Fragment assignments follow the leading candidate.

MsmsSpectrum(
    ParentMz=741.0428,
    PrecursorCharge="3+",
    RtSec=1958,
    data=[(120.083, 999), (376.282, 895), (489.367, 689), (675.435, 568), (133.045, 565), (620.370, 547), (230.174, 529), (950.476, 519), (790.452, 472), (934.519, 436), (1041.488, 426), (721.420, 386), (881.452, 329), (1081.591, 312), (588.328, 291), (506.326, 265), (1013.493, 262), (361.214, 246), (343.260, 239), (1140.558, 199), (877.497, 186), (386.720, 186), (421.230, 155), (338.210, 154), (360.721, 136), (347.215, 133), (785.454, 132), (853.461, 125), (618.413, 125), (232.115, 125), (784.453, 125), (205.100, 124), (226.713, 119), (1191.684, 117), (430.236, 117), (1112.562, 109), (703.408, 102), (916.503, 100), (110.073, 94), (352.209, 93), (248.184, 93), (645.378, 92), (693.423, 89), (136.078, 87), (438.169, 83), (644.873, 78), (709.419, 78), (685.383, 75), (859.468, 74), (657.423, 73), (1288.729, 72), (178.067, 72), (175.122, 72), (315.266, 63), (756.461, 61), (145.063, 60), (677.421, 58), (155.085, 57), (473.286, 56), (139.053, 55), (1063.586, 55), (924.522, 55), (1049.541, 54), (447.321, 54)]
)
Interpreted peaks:
376.282 → y1 +K[TMT6plex]
489.367 → y2 +L
618.413 → y3 +E
675.435 → y4 +G
877.497 → y6 +SD
934.519 → y7 +G
1081.591 → y8 +F
343.260 → b1 +[TMT6plex]-L
506.326 → b2 +Y
620.370 → b3 +N
721.420 → b4 +T
881.452 → b5 +C[Carbamidomethyl]
1041.488 → b6 +C[Carbamidomethyl]
1140.558 → b7 +V
657.423 → y4-H2O
916.503 → y7-H2O
1063.586 → y8-H2O
703.408 → b4-H2O
315.266 → a1
693.423 → a4
853.461 → a5
1013.493 → a6
1112.562 → a7
145.063 → int GS
205.100 → int FG
120.083 → immonium F
133.045 → immonium C(cam)
136.078 → immonium Y
230.174 → intact tag
Possible peptides:
#1 [TMT6plex]-LYNTC[Carbamidomethyl]C[Carbamidomethyl]VFGSDGELK[TMT6plex] 99%
Calculated mass: 2220.0961 Da
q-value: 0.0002
Observed mass: 2220.107 Da
Order not fixed by the main ion series: S10-D11

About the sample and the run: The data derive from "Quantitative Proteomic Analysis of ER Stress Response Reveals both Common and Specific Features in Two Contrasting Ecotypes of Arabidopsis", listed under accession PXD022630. Taxon: Arabidopsis thaliana. Experimental condition: material: whole seedlings. The enzyme used for digestion was trypsin. Tandem mass spectra were obtained on Q Exactive by means of HCD fragmentation.